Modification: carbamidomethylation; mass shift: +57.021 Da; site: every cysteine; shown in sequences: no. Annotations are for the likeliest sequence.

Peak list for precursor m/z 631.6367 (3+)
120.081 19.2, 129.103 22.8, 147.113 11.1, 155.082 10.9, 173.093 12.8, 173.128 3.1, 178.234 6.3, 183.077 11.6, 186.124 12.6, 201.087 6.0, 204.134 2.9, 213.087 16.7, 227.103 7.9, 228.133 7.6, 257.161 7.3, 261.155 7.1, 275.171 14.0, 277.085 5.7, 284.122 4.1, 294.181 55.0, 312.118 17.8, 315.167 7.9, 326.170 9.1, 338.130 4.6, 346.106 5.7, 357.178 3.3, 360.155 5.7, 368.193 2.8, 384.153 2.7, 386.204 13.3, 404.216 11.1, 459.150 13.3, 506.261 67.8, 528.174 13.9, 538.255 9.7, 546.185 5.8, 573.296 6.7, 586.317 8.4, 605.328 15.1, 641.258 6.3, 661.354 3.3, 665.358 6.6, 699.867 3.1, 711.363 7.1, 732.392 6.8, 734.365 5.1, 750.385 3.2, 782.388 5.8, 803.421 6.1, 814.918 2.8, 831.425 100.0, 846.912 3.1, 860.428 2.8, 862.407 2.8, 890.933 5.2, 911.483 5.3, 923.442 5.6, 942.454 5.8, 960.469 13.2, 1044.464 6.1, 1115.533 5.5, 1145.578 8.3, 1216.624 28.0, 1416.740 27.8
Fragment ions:
* 147.113 = y1 +K
* 294.181 = y2 +F
* 506.261 = y4 +PD
* 605.328 = y5 +V
* 734.365 = y6 +E
* 831.425 = y7 +P
* 960.469 = y8 +E
* 1145.578 = y10 +GK
* 573.296 = y10++
* 1216.624 = y11 +A
* 665.358 = y12++ +L
* 1416.740 = y13 +S
* 782.388 = y14++ +M[+15.9949]
* 846.912 = y15++ +E
* 201.087 = b2 +EA
* 129.103 = y1-H2O
* 942.454 = y8-H2O
* 699.867 = y13-H2O++
* 814.918 = y15-CH4SO++
* 183.077 = b2-H2O
* 312.118 = b3-H2O
* 459.150 = b4-H2O
* 546.185 = b5-H2O
* 1044.464 = b10-H2O
* 173.093 = a2
* 186.124 = int. GK
* 213.087 = int. PD
* 227.103 = int. EP
* 257.161 = int. AGK
* 277.085 = int. EM[+15.9949]
* 315.167 = int. GKE
* 326.170 = int. PEV
* 360.155 = int. PDF
* 386.204 = int. AGKE
* 538.255 = int. PEVPD
* 120.081 = Imm-F
Best candidate: EAEM[+15.9949]SLAGKEPEVPDFK, 99%
Share of listed intensity explained: 77%
Backbone bonds with an ion: 13 of 16
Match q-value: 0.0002
Neutral mass: 1891.888 Da

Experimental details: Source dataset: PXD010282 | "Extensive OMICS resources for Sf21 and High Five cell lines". The study's record names Spodoptera frugiperda and Trichoplusia ni. The sample: strain: High Five; material: cells; extract: tryptic peptides, high pH reversed-phase prefractionated; method: MaxQuant Andromeda peak list, HCD FTMS. The proteins were cleaved with trypsin. Note that fragments of known charge are reported as if singly charged.